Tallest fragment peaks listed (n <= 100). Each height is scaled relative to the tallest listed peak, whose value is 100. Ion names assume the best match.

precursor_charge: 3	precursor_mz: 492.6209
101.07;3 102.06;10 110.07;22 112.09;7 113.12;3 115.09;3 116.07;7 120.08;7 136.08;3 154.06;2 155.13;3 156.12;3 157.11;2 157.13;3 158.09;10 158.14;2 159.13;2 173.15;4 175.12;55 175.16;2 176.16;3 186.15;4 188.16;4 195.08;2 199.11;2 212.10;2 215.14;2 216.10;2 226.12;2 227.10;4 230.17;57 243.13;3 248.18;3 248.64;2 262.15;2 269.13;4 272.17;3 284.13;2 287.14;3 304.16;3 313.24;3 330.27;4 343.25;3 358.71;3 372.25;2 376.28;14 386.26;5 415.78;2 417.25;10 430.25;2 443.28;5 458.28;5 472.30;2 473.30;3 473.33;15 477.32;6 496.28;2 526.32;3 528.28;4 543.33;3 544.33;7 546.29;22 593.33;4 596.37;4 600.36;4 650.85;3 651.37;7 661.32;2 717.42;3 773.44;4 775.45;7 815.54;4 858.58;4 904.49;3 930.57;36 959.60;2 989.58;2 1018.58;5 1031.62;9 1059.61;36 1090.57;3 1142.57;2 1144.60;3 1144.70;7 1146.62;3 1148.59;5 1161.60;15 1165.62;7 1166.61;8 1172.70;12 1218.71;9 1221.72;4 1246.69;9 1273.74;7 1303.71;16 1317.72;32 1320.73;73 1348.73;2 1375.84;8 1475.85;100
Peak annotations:
y1 175.12
y2 304.16
y3 417.25
y4 546.29
y5 661.32
y6 1018.58
b1 458.28
b2 815.54
b3 930.57
b4 1059.61
b5 1172.70
b6^2+ 651.37
y1-H2O 157.11
y1-NH3 158.09
y2-NH3 287.14
y4-H2O 528.28
a4 1031.62
a5 1144.70
precursor 1475.85
immonium E 102.06
immonium R-NH3 112.09
tag ion 230.17
Match: [TMT6plex]-K[Succinyl]K[TMT6plex]DELER
Match probability: 0.90
Calculated monoisotopic mass: 1474.8397 Da; Precursor mass error: +0.8 ppm; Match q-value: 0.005; Protein match: Small ribosomal subunit protein uS7 (RPS5, P46782); Taxon: Homo sapiens; Measured neutral mass: 1474.841 Da; Order taken from the database: none

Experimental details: organism=Homo sapiens. Recorded for this sample: strain: iPSC line with NKX2-1 GFP and SFTPC tdTomato reporters; material: iPSC-derived alveolar epithelial type 2 cells; genotype: doxycycline-inducible KRAS G12D in AAVS1; extract: whole proteome; tmt mix: doxycycline vs vehicle. The proteins were cleaved with trypsin. Data acquired on Q Exactive HF-X. Note that fragments of known charge are reported as if singly charged.